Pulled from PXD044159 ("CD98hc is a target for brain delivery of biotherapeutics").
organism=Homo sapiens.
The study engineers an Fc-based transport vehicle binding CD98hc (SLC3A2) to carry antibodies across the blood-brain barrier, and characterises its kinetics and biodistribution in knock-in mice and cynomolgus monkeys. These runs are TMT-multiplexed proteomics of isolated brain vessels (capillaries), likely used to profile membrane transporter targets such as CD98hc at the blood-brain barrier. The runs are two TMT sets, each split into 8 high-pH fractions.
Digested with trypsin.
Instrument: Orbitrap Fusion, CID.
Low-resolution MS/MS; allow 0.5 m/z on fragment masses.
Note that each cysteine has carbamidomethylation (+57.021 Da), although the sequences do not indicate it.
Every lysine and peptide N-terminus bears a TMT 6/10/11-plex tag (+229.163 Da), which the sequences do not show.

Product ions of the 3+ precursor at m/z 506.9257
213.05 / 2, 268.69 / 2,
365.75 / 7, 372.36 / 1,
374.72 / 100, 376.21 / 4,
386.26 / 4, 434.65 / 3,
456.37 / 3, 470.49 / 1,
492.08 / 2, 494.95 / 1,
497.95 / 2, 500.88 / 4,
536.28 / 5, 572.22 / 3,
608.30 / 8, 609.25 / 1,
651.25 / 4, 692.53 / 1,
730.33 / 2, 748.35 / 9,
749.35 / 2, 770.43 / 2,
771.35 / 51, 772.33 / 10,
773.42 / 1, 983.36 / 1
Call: GYTGYPDCK, 99%
Modified residues: only the fixed ones
Chemical formula: C62[13C]8H105N13[15N]2O20S
Theoretical neutral mass: 1517.7590 Da
Mass error: -2.5 ppm
Bonds covered: 5 of 8
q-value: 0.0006
Taxon: Homo sapiens
Observed mass: 1517.755 Da
Stretches of unproven order: G1-G4
Annotation: 365.75 = y4-18(2+), 374.72 = y4(2+), 376.21 = y1, 386.26 = b5(2+), 434.65 = b6(2+), 456.37 = y5(2+), 500.88 = p-18(3+), 536.28 = y2, 572.22 = b8(2+), 608.30 = b4, 609.25 = b4+i, 651.25 = y3, 748.35 = y4, 749.35 = y4+i, 771.35 = b5, 772.33 = b5+i